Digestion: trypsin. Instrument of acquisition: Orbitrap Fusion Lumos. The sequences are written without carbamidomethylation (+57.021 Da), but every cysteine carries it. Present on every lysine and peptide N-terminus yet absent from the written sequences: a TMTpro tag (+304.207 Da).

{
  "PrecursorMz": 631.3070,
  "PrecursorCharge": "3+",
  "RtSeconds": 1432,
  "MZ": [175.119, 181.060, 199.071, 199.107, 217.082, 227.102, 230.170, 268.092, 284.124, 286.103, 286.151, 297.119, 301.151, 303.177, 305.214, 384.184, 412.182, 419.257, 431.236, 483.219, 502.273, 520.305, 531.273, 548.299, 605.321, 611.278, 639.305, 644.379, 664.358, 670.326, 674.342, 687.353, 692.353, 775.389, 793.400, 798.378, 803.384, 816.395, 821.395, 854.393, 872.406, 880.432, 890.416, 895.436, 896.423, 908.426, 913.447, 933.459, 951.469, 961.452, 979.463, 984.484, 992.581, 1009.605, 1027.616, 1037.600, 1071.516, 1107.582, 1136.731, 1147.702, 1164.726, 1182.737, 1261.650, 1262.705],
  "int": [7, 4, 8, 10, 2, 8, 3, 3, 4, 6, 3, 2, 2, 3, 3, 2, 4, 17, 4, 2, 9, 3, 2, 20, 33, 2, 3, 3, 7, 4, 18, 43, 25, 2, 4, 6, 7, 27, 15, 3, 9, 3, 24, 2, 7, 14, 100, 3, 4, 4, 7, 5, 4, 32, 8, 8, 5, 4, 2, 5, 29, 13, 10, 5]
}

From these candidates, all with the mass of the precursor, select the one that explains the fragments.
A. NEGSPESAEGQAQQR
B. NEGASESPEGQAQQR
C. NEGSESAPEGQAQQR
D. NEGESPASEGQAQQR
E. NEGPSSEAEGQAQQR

Which one? C, NEGSESAPEGQAQQR. Count of matched b and y ions: 10 for A, 11 for B, 16 for C, 11 for D and 9 for E.

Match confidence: 0.99
Identified fragments:
175.119 y1
303.177 y2
431.236 y3
502.273 y4
687.353 y6
816.395 y7
913.447 y8
984.484 y9
1071.516 y10
419.257 b1
548.299 b2
605.321 b3
692.353 b4
821.395 b5
908.426 b6
979.463 b7
286.151 y2-NH3
670.326 y6-NH3
798.378 y7-H2O
895.436 y8-H2O
896.423 y8-NH3
531.273 b2-NH3
674.342 b4-H2O
803.384 b5-H2O
890.416 b6-H2O
961.452 b7-H2O
520.305 a2
664.358 a4
793.400 a5
880.432 a6
951.469 a7
199.071 internal SE-H2O
199.107 internal PE-CO
217.082 internal SE
227.102 internal PE
284.124 internal PEG
412.182 internal PEGQ
483.219 internal PEGQA
611.278 internal PEGQAQ
305.214 tag ion